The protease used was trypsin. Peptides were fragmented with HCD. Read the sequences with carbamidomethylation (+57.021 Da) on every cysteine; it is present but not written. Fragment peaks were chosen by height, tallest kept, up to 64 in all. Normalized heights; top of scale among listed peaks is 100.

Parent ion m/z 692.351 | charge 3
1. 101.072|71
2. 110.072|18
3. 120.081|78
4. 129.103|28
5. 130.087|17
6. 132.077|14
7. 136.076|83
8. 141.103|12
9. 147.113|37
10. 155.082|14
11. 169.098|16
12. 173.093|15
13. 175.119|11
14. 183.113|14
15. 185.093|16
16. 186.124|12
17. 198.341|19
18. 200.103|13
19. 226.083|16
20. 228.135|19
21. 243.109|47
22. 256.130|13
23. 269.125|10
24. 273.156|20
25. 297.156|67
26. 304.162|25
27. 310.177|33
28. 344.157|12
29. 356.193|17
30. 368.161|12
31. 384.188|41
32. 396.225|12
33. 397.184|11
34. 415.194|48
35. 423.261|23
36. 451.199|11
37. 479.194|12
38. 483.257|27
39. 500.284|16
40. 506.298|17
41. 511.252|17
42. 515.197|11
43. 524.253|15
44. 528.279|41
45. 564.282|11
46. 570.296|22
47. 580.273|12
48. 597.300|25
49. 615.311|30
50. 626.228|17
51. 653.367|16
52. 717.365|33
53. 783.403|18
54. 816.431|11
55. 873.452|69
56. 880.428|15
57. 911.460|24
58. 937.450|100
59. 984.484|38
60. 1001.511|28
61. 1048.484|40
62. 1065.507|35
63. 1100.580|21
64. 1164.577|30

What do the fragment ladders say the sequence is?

The precursor at m/z 692.351 with charge 3+ has a neutral mass of 2074.031 Da.

y series | from C-terminus | start H2O + H+ (19.018):
y1 147.113: +128.095 = K
y2 310.177: +163.064 = Y
y3 423.261: +113.084 = L/I
y4 570.296: +147.035 = M(+15.99)
y5 717.365: +147.069 = F
y6 880.428: +163.063 = Y
y7 937.450: +57.022 = G
y8 1065.507: +128.057 = Q
y9 1164.577: +99.070 = V
The whole peptide (MH+) lies 910.46 above the last y ion, matching a gap of unknown composition

b ions: N-terminus first, starting mass one proton (1.007):
b2 173.093: +172.086 = perhaps A + T (order unknown)
b4 415.194: +242.101 = perhaps N + Q (order unknown)
b5 528.279: +113.085 = L/I
b6 615.311: +87.032 = S
b8 783.403: +168.092 = perhaps A + P (order unknown)
b9 911.460: +128.057 = Q

Putting the steps together: [172.086 Da][242.101 Da]LS[168.092 Da]QVQGYFM[Oxidation]LYK. This is not a full sequence. Mass does not tell L from I, so L stands for either.

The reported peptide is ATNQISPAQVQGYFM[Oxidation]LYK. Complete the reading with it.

AT weighs 172.085, for the gap of 172.086.
NQ weighs 242.102, for the gap of 242.101.
PA weighs 168.090, for the gap of 168.092.
Peptide mass: 2074.019 Da (calculated).

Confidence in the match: firm, 99%
Assigned peaks: 147.113 y1, 310.177 y2, 423.261 y3, 570.296 y4, 717.365 y5, 880.428 y6, 937.450 y7, 1065.507 y8, 1164.577 y9, 173.093 b2, 415.194 b4, 528.279 b5, 615.311 b6, 783.403 b8, 911.460 b9, 129.103 y1-H2O, 130.087 y1-NH3, 506.298 y4-CH4SO, 653.367 y5-CH4SO, 816.431 y6-CH4SO, 873.452 y7-CH4SO, 1001.511 y8-CH4SO, 1048.484 y8-NH3, 1100.580 y9-CH4SO, 155.082 b2-H2O, 269.125 b3-H2O, 397.184 b4-H2O, 511.252 b5-NH3, 597.300 b6-H2O, 500.284 a5, 141.103 int(PA-CO), 169.098 int(PA), 185.093 int(SP), 200.103 int(AQ), 228.135 int(QV), 243.109 int(NQ), 256.130 int(SPA), 297.156 int(PAQ), 344.157 int(TNQ), 356.193 int(NQI), 368.161 int(GYF), 384.188 int(SPAQ), 396.225 int(PAQV), 515.197 int(GYFM[Oxidation]), 101.072 immonium Q, 120.081 immonium F, 136.076 immonium Y